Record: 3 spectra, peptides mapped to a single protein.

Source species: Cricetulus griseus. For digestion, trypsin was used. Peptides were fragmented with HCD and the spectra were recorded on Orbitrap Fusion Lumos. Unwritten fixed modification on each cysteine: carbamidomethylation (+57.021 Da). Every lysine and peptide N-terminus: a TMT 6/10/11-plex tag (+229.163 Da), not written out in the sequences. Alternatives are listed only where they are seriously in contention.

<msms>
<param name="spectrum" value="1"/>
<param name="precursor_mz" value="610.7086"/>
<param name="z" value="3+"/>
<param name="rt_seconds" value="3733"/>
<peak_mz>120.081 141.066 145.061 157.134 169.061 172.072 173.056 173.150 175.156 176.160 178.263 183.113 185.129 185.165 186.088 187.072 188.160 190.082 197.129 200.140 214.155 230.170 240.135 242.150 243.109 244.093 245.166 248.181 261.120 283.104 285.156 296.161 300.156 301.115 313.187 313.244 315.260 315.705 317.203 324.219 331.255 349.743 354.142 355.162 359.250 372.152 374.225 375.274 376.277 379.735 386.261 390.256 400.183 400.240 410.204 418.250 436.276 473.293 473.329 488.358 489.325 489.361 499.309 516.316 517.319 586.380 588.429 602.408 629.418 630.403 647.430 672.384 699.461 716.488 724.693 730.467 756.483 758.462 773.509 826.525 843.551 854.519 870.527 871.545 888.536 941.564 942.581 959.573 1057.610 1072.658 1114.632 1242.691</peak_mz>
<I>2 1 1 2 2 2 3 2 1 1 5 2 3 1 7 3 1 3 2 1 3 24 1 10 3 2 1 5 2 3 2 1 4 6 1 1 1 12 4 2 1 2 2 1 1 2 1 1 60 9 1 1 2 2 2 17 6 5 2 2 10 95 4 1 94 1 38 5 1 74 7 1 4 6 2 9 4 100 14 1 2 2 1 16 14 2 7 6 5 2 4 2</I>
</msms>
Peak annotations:
376.277 y1
489.361 y2
588.429 y3
716.488 y4
773.509 y5
888.536 y6
959.573 y7
1072.658 y8
317.203 b1
418.250 b2
517.319 b3
630.403 b4
758.462 b5
871.545 b6
942.581 b7
1057.610 b8
1114.632 b9
1242.691 b10
359.250 y1-NH3
699.461 y4-NH3
756.483 y5-NH3
870.527 y6-H2O
941.564 y7-H2O
400.240 b2-H2O
499.309 b3-H2O
854.519 b6-NH3
390.256 a2
489.325 a3
602.408 a4
730.467 a5
843.551 a6
145.061 DG-CO internal
157.134 LA-CO internal
173.056 DG internal
185.129 LA internal
186.088 GQ internal
187.072 AD internal
214.155 IQ-CO internal
242.150 IQ internal
244.093 ADG internal
285.156 GQV internal
300.156 LAD internal
301.115 DGQ internal
313.187 QLA internal
372.152 ADGQ internal
400.183 DGQV internal
230.170 intact tag
Peptide call: STVIQLADGQVLK (99%)

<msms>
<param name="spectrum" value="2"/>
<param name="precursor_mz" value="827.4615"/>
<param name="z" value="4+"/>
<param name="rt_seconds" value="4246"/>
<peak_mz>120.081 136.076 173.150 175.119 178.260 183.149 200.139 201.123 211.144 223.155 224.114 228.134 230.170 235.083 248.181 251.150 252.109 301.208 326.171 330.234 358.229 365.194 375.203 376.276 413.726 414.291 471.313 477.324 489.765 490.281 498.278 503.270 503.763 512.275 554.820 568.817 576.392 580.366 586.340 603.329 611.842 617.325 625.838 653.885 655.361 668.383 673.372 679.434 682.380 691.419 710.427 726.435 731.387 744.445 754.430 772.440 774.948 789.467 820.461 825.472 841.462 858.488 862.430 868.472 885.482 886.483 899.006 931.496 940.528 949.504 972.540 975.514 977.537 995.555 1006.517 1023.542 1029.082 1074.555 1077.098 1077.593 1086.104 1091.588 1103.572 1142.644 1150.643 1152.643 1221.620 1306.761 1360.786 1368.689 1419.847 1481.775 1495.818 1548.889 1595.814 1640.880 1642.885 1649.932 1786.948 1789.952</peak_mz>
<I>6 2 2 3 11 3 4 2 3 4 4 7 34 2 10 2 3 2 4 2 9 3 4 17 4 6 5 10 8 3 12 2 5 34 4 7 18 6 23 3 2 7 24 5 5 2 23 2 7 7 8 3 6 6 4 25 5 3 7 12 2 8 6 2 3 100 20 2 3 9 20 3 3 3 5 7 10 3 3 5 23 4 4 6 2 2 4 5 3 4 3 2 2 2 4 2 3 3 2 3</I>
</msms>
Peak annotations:
376.276 y1
477.324 y2
576.392 y3
691.419 y4
820.461 y5
949.504 y6
1306.761 y7
653.885 y7 2+
1419.847 y8
710.427 y8 2+
1548.889 y9
774.948 y9 2+
1649.932 y10
825.472 y10 2+
899.006 y11 2+
972.540 y12 2+
1029.082 y13 2+
1086.104 y14 2+
1142.644 y15 2+
358.229 b1
471.313 b2
586.340 b3
673.372 b4
772.440 b5
886.483 b6
1023.542 b7
512.275 b7 2+
568.817 b8 2+
625.838 b9 2+
682.380 b10 2+
931.496 y6-H2O
1077.098 y14-H2O 2+
1077.593 y14-NH3 2+
655.361 b4-H2O
754.430 b5-H2O
868.472 b6-H2O
1006.517 b7-NH3
503.270 b7-H2O 2+
503.763 b7-NH3 2+
617.325 b9-NH3 2+
330.234 a1
744.445 a5
858.488 a6
200.139 IN-CO internal
201.123 VT internal
223.155 HI-CO internal
224.114 NH-CO internal
228.134 IN internal
251.150 HI internal
252.109 NH internal
365.194 NHI internal
375.203 NLF internal
120.081 immonium F
230.170 intact tag
Peptide call: QIDSVNHINLFFTELKEEDVTK (99%)

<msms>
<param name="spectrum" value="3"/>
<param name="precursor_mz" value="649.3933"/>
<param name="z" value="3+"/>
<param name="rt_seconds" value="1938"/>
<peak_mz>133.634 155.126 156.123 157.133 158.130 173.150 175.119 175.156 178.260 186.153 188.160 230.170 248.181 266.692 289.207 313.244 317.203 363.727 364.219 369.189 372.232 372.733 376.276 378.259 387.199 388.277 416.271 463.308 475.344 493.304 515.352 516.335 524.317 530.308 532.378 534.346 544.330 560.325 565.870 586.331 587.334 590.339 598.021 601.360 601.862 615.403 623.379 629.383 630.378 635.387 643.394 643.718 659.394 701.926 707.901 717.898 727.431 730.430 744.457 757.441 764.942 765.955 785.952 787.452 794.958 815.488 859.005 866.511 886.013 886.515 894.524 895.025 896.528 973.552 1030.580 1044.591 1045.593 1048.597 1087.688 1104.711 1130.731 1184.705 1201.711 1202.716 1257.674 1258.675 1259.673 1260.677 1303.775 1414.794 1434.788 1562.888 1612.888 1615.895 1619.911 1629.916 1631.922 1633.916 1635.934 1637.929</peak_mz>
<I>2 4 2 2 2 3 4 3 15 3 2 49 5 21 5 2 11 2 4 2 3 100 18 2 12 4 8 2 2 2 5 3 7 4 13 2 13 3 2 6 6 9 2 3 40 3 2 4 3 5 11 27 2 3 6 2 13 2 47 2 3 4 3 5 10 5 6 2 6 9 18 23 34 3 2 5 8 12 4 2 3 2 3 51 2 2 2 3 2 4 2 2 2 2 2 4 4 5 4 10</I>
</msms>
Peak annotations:
376.276 y1
532.378 y2
266.692 y2 2+
744.457 y4
372.733 y4 2+
1303.775 y7
701.926 y8 2+
765.955 y9 2+
815.488 y10 2+
317.203 b1
416.271 b2
544.330 b3
643.394 b4
730.430 b5
1087.688 b6
1202.716 b7
601.862 b7 2+
1414.794 b9
707.901 b9 2+
785.952 b10 2+
515.352 y2-NH3
630.378 y3-NH3
727.431 y4-NH3
363.727 y4-H2O 2+
364.219 y4-NH3 2+
757.441 y9-NH3 2+
1184.705 b7-H2O
289.207 a1
388.277 a2
516.335 a3
615.403 a4
643.718 parent-NH3 3+
369.189 PDR internal
560.325 SKD internal
659.394 VSKD internal
230.170 intact tag
Peptide call: SVQVSKDPDRK (99%)

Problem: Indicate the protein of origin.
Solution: Elongator complex protein 1 (Elp1, G3H9F5).

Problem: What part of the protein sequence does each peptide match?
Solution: STVIQLADGQVLK (568-580), QIDSVNHINLFFTELKEEDVTK (773-794), SVQVSKDPDRK (804-814).

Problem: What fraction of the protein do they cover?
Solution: Out of 1331 residues, 46; that is 3%.